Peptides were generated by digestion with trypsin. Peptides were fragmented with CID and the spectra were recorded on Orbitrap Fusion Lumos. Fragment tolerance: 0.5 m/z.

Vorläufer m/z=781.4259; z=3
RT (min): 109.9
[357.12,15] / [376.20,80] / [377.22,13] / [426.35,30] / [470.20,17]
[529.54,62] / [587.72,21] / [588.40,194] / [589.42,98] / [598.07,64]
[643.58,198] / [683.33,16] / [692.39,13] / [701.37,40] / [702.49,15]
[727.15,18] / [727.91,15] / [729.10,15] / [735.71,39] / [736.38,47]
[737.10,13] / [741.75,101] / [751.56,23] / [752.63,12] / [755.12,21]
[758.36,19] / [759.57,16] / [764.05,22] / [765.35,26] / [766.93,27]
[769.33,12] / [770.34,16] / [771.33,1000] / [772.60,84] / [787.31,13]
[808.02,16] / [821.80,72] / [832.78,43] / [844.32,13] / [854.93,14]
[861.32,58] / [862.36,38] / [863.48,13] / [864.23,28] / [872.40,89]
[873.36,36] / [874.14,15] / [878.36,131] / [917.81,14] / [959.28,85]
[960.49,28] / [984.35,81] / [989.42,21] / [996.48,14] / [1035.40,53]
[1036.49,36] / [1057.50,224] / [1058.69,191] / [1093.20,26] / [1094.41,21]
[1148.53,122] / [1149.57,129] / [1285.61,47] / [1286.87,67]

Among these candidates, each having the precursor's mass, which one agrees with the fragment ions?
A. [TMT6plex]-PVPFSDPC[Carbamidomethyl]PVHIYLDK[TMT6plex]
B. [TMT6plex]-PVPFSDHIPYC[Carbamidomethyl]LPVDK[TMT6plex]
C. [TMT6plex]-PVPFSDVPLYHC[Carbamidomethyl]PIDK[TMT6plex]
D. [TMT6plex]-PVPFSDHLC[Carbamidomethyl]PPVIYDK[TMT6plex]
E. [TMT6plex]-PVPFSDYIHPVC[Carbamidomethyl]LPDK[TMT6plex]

Answer: E

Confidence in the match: 0.99
Ion assignments: 376.20 is y1; 588.40 is y3; 701.37 is y4; 861.32 is y5; 1057.50 is y7; 736.38 is y10(2+); 959.28 is y14(2+); 426.35 is b2; 872.40 is b6; 1035.40 is b7; 1148.53 is b8; 1285.61 is b9; 643.58 is b9(2+); 741.75 is b11(2+); 878.36 is b13(2+); 984.35 is b15(2+); 377.22 is y1 M+1; 589.42 is y3 M+1; 702.49 is y4 M+1; 862.36 is y5 M+1; 873.36 is b6 M+1; 1036.49 is b7 M+1; 1058.69 is y7 M+1